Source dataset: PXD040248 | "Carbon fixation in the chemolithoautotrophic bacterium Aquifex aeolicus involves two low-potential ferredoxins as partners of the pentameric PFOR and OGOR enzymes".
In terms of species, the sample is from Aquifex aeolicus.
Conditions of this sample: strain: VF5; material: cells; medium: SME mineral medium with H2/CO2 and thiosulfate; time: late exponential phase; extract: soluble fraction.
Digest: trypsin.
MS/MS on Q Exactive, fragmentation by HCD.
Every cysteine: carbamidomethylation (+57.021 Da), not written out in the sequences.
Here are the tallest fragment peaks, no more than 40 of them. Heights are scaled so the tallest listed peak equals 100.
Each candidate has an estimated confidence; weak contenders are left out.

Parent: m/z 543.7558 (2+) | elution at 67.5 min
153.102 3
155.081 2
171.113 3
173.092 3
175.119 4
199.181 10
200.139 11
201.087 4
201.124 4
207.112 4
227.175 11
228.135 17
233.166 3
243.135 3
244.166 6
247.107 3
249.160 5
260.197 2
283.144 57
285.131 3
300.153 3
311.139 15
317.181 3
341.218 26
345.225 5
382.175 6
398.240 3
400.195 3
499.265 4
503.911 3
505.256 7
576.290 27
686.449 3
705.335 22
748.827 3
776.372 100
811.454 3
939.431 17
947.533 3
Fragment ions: nothing assigned
Possible identities: unidentified
Measured neutral mass: 1085.497 Da